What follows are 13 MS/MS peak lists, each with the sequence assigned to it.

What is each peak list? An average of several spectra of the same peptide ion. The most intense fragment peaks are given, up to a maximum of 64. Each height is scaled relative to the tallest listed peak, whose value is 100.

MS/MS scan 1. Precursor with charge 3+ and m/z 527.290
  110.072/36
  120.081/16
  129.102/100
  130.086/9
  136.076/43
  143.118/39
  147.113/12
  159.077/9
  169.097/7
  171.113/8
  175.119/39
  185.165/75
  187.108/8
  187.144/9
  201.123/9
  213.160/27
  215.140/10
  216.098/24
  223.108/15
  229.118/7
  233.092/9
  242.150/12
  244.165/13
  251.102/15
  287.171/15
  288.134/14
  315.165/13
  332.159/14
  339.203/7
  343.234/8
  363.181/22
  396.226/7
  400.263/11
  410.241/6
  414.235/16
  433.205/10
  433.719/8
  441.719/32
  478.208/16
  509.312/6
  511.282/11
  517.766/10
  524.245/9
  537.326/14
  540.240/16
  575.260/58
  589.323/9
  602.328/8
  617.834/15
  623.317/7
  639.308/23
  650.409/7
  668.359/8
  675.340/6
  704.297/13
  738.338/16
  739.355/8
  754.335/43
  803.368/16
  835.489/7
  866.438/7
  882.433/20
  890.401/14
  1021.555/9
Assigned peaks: {"147.113": "y(1) +K", "244.165": "y(2) +P", "400.263": "y(3) +R", "537.326": "y(4) +H", "650.409": "y(5) +L", "835.489": "y(7) +NA", "1021.555": "y(9) +DA", "511.282": "y(9)++", "589.323": "y(11)++ +GV", "617.834": "y(12)++ +G", "668.359": "y(13)++ +T", "129.102": "y(1)-H2O", "130.086": "y(1)-NH3", "110.072": "imm H"}
Best hit: VL(+31.99)TGGVDANALHRPK
Conf.: 0.90
Mods: dioxidation on L2 | Cleavages seen: 10 of 14

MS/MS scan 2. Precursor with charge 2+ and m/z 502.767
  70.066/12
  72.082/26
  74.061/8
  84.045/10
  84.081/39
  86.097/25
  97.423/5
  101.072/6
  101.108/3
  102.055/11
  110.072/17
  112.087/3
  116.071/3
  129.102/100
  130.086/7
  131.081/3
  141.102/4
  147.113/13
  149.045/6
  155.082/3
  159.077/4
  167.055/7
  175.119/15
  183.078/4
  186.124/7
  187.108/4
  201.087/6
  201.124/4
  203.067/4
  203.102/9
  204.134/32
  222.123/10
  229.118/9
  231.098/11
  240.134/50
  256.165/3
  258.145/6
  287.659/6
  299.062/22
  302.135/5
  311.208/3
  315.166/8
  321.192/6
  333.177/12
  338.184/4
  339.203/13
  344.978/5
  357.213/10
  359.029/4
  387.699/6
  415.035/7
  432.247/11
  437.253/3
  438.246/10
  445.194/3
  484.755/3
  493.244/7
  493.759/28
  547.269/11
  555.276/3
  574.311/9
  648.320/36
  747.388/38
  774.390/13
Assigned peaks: {"147.113": "y(1) +K", "204.134": "y(2) +G", "333.177": "y(3) +E", "432.247": "y(4) +V", "547.269": "y(5) +D", "648.320": "y(6) +T", "747.388": "y(7) +V", "438.246": "y(8)++ +K", "258.145": "b(2) +Q(+0.98)K", "357.213": "b(3) +V", "129.102": "y(1)-H2O", "130.086": "y(1)-NH3", "186.124": "y(2)-H2O", "187.108": "y(2)-NH3", "315.166": "y(3)-H2O", "240.134": "b(2)-H2O", "339.203": "b(3)-H2O", "555.276": "b(5)-H2O", "102.055": "a(1)", "493.759": "parent-H2O++", "201.124": "internal VT", "229.118": "internal VE", "445.194": "internal TDVE", "72.082": "imm V", "74.061": "imm T", "84.045": "imm E-H2O", "84.081": "imm K-NH3", "101.108": "imm K"}
Best hit: Q(+0.98)KVTDVEGK
Conf.: 0.99
Mods: deamidation on Q1 | Cleavages seen: 8 of 8

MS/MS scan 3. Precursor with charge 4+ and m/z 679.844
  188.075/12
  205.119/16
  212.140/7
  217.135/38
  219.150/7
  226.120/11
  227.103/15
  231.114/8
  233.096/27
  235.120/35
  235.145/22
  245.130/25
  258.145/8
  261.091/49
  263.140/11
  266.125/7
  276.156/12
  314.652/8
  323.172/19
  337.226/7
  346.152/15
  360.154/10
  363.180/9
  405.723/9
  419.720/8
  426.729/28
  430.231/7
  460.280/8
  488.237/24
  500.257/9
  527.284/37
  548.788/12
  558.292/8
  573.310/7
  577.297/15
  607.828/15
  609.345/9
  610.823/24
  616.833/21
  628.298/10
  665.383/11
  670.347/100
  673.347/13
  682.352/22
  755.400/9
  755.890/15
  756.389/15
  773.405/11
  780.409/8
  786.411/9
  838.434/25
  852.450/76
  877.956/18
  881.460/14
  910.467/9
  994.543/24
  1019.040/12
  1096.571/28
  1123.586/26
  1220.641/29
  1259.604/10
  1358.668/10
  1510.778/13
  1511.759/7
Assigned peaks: {"276.156": "y(2) +EK", "460.280": "y(4) +AL", "773.405": "y(7) +TPD", "910.467": "y(8) +H", "877.956": "y(16)++", "1019.040": "y(19)++ +PGK", "786.411": "y(22)+++ +F(+0.98)TA", "261.091": "b(2) +ME", "360.154": "b(3) +V", "682.352": "b(19)+++", "258.145": "y(2)-H2O", "755.400": "y(7)-H2O", "756.389": "y(7)-NH3", "1096.571": "y(21)-NH3++", "233.096": "a(2)", "226.120": "internal APG"}
Best hit: MEVF(+0.98)TAPGKPTVVVDYAHTPDALEK
Conf.: 0.90
Mods: deamidation on F4 | Cleavages seen: 9 of 24

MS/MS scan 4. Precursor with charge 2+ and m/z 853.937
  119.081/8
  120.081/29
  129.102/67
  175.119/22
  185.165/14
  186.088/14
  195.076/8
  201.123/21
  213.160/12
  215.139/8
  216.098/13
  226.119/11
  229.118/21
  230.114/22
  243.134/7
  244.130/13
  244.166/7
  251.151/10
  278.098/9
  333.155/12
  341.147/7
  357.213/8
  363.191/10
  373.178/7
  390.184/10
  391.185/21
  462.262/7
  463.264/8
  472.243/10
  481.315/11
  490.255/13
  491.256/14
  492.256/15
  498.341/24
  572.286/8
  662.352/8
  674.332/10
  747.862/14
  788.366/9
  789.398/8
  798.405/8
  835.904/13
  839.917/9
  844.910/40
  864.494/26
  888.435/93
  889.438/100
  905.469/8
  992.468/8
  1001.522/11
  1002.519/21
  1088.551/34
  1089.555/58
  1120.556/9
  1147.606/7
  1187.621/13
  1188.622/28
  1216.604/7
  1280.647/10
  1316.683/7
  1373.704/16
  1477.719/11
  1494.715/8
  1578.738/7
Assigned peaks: {"244.166": "y(2) +PK", "674.332": "y(6)", "1216.604": "y(11)", "1494.715": "y(13) +FM", "747.862": "y(13)++", "213.160": "b(2) +VI", "129.102": "y(1)-H2O", "185.165": "a(2)", "120.081": "imm F"}
Best hit: VIFMDEGKIVEDSPK
Conf.: 0.90
Mods: none | Cleavages seen: 4 of 14

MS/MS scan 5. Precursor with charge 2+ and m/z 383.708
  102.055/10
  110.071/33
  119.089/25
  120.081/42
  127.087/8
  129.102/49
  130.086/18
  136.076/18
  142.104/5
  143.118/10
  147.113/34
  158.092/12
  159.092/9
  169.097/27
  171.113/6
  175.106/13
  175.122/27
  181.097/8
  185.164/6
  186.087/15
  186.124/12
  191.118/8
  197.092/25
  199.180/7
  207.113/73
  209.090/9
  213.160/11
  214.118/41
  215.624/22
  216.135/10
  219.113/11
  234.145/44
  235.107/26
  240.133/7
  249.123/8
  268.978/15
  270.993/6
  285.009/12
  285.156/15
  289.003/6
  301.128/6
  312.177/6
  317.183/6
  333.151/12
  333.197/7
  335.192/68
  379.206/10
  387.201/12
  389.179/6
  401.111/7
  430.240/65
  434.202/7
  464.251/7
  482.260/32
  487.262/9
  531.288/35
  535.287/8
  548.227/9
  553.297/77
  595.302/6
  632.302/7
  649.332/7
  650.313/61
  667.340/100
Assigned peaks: {"147.113": "y(1) +K", "234.145": "y(2) +S", "335.192": "y(3) +T", "482.260": "y(4) +F", "553.297": "y(5) +A", "667.340": "y(6) +N", "214.118": "b(2) +VN", "285.156": "b(3) +A", "129.102": "y(1)-H2O", "130.086": "y(1)-NH3", "216.135": "y(2)-H2O", "317.183": "y(3)-H2O", "464.251": "y(4)-H2O", "535.287": "y(5)-H2O", "649.332": "y(6)-H2O", "650.313": "y(6)-NH3", "197.092": "b(2)-NH3", "186.124": "a(2)", "158.092": "internal NA-CO", "186.087": "internal NA", "191.118": "internal AF-CO", "219.113": "internal AF", "249.123": "internal FT", "333.151": "internal NAF", "434.202": "internal NAFT", "120.081": "imm F"}
Best hit: VNAFTSK
Conf.: 0.99
Mods: none | Cleavages seen: 6 of 6

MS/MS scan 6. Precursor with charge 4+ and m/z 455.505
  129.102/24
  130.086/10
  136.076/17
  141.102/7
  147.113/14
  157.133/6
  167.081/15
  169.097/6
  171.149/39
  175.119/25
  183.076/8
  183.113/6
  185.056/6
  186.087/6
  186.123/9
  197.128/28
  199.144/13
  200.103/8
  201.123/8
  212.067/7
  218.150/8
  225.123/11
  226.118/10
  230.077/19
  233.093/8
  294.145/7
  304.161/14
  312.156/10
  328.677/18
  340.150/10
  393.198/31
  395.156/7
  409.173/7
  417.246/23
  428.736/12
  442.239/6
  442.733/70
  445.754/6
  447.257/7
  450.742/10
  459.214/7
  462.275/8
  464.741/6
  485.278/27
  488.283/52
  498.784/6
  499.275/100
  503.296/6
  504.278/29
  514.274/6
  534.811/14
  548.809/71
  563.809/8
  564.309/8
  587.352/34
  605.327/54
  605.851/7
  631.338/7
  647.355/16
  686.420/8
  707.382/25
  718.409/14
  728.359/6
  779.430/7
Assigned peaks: {"175.119": "y(1) +R", "304.161": "y(2) +E", "417.246": "y(3) +I", "488.283": "y(4) +A", "587.352": "y(5) +V", "686.420": "y(6) +V", "199.144": "b(2) +VV", "171.149": "a(2)"}
Best hit: VVSDKM(+15.99)EKSIVVAIER
Conf.: 0.90
Mods: oxidation on M6 | Cleavages seen: 7 of 15

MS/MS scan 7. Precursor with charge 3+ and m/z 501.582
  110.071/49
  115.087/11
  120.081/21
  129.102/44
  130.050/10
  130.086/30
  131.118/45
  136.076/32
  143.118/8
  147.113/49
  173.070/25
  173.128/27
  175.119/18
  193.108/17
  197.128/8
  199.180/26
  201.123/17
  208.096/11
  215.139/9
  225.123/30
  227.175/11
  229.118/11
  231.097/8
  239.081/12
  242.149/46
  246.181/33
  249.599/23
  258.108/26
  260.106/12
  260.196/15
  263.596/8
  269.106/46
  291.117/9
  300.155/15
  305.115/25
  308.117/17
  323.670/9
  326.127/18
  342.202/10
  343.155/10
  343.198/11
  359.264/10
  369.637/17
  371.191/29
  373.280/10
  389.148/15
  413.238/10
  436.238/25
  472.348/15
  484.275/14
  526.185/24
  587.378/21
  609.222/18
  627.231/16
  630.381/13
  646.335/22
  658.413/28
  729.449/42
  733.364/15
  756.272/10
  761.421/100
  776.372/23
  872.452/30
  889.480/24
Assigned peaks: {"147.113": "y(1) +K", "246.181": "y(2) +V", "359.264": "y(3) +I", "472.348": "y(4) +L", "587.378": "y(5) +D", "658.413": "y(6) +A", "729.449": "y(7) +A", "269.106": "b(2) +HM", "326.127": "b(3) +G", "129.102": "y(1)-H2O", "130.086": "y(1)-NH3", "308.117": "b(3)-H2O", "756.272": "b(6)-H2O", "258.108": "internal AAD", "300.155": "internal ADL", "342.202": "internal DLI", "371.191": "internal AADL", "413.238": "internal ADLI", "110.071": "imm H"}
Best hit: HMGWTE(+31.99)AADLIVK
Conf.: 0.99
Mods: dioxidation on E6 | Cleavages seen: 9 of 12

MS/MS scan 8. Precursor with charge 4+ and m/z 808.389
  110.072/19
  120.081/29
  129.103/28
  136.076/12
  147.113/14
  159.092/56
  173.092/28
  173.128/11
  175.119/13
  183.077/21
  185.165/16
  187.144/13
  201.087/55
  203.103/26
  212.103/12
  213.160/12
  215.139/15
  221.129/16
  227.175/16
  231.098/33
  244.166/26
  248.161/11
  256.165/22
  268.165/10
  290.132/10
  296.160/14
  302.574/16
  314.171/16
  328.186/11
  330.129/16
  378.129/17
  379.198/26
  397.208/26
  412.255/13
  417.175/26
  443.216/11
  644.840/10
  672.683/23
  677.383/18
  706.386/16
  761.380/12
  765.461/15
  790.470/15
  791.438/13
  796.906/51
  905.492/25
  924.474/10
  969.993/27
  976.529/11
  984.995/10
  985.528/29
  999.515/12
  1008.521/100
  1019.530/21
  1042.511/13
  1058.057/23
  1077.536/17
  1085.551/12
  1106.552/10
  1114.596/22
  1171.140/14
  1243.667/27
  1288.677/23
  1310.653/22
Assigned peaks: {"147.113": "y(1) +K", "244.166": "y(2) +P", "412.255": "y(4) +PA", "761.380": "y(7) +EGY", "1243.667": "y(12)", "796.906": "y(15)++ +PHD", "1077.536": "y(20)++", "231.098": "b(2) +TE", "417.175": "b(3) +W", "129.103": "y(1)-H2O", "203.103": "a(2)", "110.072": "imm H", "120.081": "imm F", "136.076": "imm Y", "159.092": "imm W"}
Best hit: TEWMVTESLADFLDPHDPGKTVEGYPAPK
Conf.: 0.90
Mods: none | Cleavages seen: 9 of 28

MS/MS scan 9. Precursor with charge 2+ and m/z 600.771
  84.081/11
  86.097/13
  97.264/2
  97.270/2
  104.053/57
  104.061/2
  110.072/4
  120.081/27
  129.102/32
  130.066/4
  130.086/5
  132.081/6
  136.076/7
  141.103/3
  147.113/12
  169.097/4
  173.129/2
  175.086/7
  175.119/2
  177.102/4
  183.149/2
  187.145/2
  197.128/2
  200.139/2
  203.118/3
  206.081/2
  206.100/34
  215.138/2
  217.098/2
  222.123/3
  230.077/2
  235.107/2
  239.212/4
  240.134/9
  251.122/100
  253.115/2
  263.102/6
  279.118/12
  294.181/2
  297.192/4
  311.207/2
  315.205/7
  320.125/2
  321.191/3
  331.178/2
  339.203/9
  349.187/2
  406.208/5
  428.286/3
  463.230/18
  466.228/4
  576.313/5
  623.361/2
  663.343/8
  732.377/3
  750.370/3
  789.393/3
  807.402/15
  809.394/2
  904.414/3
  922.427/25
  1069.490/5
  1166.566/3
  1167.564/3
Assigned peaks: {"147.113": "y(1) +K", "349.187": "y(2) +W(+15.99)", "406.208": "y(3) +G", "463.230": "y(4) +G", "576.313": "y(5) +I", "663.343": "y(6) +S", "750.370": "y(7) +S", "807.402": "y(8) +G", "922.427": "y(9) +D", "1069.490": "y(10) +F", "279.118": "b(2) +MF", "129.102": "y(1)-H2O", "130.086": "y(1)-NH3", "331.178": "y(2)-H2O", "789.393": "y(8)-H2O", "904.414": "y(9)-H2O", "251.122": "a(2)", "235.107": "internal FD-CO", "263.102": "internal FD", "320.125": "internal FDG", "84.081": "imm K-NH3", "86.097": "imm L/I", "104.053": "imm M", "120.081": "imm F"}
Best hit: MFDGSSIGGW(+15.99)K
Conf.: 0.99
Mods: oxidation on W10 | Cleavages seen: 10 of 10

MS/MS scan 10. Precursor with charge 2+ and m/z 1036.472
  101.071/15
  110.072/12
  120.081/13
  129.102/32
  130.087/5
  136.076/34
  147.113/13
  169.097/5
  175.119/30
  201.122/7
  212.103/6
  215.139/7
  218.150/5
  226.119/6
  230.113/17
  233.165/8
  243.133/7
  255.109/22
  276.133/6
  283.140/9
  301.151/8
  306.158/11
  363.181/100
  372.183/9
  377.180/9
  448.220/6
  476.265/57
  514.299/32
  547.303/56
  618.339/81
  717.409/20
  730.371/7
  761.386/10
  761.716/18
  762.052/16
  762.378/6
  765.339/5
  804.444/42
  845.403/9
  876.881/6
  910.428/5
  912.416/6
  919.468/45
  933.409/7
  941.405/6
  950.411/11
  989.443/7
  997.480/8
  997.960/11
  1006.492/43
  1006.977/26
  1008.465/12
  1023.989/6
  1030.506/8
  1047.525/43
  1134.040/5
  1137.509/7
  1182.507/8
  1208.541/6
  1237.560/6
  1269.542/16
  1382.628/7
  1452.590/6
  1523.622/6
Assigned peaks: {"175.119": "y(1) +R", "306.158": "y(2) +M", "363.181": "y(3) +G", "476.265": "y(4) +L", "547.303": "y(5) +A", "618.339": "y(6) +A", "717.409": "y(7) +V", "804.444": "y(8) +S", "919.468": "y(9) +D", "1047.525": "y(10) +Q", "1237.560": "y(12) +SC", "1030.506": "y(10)-NH3", "201.122": "internal IS", "212.103": "internal TQ-H2O", "230.113": "internal TQ", "276.133": "internal QF", "283.140": "internal ATQ-H2O", "301.151": "internal ATQ", "377.180": "internal TQF", "448.220": "internal ATQF", "101.071": "imm Q", "120.081": "imm F"}
Best hit: NC(+57.02)ATQFISCQDSVAALGMR
Conf.: 0.99
Mods: carbamidomethylation on C2 | Cleavages seen: 11 of 18

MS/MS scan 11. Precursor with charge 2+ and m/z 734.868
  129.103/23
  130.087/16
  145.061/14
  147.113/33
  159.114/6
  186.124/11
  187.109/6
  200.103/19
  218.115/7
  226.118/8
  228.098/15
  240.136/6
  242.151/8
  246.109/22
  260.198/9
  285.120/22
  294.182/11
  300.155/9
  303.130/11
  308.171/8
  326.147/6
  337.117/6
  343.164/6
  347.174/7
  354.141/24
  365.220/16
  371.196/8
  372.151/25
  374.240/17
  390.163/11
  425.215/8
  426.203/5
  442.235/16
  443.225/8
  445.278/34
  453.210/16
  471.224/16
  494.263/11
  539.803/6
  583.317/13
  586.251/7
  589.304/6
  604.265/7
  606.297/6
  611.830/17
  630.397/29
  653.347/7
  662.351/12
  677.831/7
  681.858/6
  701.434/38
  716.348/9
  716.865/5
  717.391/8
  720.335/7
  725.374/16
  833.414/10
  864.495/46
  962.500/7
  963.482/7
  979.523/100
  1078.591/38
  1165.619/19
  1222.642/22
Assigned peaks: {"147.113": "y(1) +K", "260.198": "y(2) +I", "374.240": "y(3) +N", "445.278": "y(4) +A", "145.061": "b(2) +SG", "246.109": "b(3) +T", "303.130": "b(4) +G", "390.163": "b(5) +S", "604.265": "b(7) +VD", "129.103": "y(1)-H2O", "130.087": "y(1)-NH3", "962.500": "y(8)-H2O", "963.482": "y(8)-NH3", "228.098": "b(3)-H2O", "285.120": "b(4)-H2O", "372.151": "b(5)-H2O", "471.224": "b(6)-H2O", "586.251": "b(7)-H2O", "218.115": "a(3)", "443.225": "internal AK(+58.01)AN"}
Best hit: SGTGSVDYAK(+58.01)ANIK
Conf.: 0.99
Mods: carboxymethylation on K10 | Cleavages seen: 9 of 13

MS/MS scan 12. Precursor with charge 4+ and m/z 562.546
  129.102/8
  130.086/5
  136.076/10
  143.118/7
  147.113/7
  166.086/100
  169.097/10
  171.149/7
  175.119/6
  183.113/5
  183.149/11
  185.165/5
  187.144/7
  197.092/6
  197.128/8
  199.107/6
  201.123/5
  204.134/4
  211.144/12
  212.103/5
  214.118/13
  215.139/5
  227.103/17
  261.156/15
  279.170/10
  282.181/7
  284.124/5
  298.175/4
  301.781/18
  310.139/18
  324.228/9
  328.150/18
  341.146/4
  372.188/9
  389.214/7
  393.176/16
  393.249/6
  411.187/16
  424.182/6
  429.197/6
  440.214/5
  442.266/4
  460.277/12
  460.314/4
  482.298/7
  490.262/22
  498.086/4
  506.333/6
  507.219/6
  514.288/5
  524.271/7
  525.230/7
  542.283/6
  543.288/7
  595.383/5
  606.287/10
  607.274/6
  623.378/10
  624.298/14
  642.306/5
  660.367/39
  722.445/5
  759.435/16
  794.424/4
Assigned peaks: {"147.113": "y(1) +K", "204.134": "y(2) +G", "261.156": "y(3) +G", "389.214": "y(4) +Q", "490.262": "y(5) +T", "660.367": "y(7) +VA", "759.435": "y(8) +V", "129.102": "y(1)-H2O", "130.086": "y(1)-NH3", "372.188": "y(4)-NH3", "543.288": "y(6)-H2O", "440.214": "b(5)-H3PO4", "282.181": "internal APL", "284.124": "internal DAP", "324.228": "internal PLI", "442.266": "internal AEKL"}
Best hit: GAVET(+79.97)AEKLDAPLIVVATQGGK
Conf.: 0.90
Mods: phosphorylation on T5 | Cleavages seen: 7 of 21

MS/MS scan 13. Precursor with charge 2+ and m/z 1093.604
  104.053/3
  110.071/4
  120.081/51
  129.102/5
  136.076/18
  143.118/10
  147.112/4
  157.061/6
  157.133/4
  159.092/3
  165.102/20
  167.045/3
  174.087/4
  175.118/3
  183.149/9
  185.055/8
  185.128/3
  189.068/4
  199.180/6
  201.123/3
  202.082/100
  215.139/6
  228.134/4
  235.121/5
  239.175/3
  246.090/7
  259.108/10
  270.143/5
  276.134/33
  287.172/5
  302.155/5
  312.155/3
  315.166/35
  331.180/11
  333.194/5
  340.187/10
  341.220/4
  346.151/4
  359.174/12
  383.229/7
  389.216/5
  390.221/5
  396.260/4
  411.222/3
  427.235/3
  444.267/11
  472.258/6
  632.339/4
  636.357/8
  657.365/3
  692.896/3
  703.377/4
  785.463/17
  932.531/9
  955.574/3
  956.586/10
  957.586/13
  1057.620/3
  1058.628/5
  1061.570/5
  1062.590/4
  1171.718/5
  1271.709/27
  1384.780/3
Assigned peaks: {"147.112": "y(1) +K", "785.463": "y(7)", "932.531": "y(8) +F", "1061.570": "y(9) +E", "1271.709": "y(11) +PL", "636.357": "y(11)++", "1384.780": "y(12) +L", "692.896": "y(12)++", "202.082": "b(2) +SN", "315.166": "b(3) +L", "129.102": "y(1)-H2O", "185.055": "b(2)-NH3", "411.222": "b(4)-NH3", "174.087": "a(2)", "287.172": "a(3)", "201.123": "internal VT", "228.134": "internal NL", "340.187": "internal PLE", "341.220": "internal NLI", "104.053": "imm M", "120.081": "imm F", "1062.590": "y(9) M+1"}
Best hit: SNLIGM(+15.99)GILPLEFPQGVTRK
Conf.: 0.90
Mods: oxidation on M6 | Cleavages seen: 8 of 19

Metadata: Material from Escherichia coli was analysed. Dissociation method: HCD.